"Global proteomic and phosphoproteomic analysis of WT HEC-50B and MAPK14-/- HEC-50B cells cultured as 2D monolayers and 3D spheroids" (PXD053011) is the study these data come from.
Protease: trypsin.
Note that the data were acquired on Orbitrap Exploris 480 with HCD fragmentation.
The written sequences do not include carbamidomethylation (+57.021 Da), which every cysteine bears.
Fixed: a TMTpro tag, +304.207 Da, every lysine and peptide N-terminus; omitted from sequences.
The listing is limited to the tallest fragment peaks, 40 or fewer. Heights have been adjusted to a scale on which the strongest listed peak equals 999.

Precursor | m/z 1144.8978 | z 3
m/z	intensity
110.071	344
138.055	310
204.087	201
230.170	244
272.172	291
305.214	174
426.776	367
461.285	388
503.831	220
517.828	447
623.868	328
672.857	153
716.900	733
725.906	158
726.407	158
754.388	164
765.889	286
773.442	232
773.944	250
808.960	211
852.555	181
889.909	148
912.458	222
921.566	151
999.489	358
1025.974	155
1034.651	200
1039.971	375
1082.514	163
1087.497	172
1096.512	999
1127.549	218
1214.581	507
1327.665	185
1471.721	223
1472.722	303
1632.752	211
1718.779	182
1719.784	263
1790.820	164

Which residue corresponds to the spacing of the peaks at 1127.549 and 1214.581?
With a residue mass of 87.032, serine (S) matches the gap of 87.032.

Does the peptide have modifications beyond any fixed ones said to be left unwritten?
Yes; phosphorylation on S3.

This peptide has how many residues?
26 residues.

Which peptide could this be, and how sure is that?
KDS(ph)LPDADLASCGSLSQSSASFFTPR 99%

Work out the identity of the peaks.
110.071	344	?
138.055	310	?
204.087	201	?
230.170	244	?
272.172	291	y2
305.214	174	whole tag
426.776	367	b2^2
461.285	388	b3-98^2
503.831	220	?
517.828	447	b4-98^2
623.868	328	b6-98^2
672.857	153	b6^2
716.900	733	b8-98^2
725.906	158	?
726.407	158	?
754.388	164	y6
765.889	286	b8^2
773.442	232	b9-98^2
773.944	250	b9-98^2+i
808.960	211	b10-98^2
852.555	181	?
889.909	148	?
912.458	222	y8
921.566	151	b3-98
999.489	358	y9
1025.974	155	?
1034.651	200	b4-98
1039.971	375	?
1082.514	163	?
1087.497	172	?
1096.512	999	?
1127.549	218	y10
1214.581	507	y11
1327.665	185	y12
1471.721	223	y14
1472.722	303	y14+i
1632.752	211	?
1718.779	182	y16
1719.784	263	y16+i
1790.820	164	?

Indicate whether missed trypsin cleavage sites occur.
1 missed, following K1.

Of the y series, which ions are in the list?
y2, y6, y8, y9, y10, y11, y12, y14 and y16.

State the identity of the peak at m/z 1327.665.
m/z 1327.665 is assigned as y12, that is, the last 12 residues (LSQSSASFFTPR), charge 1+.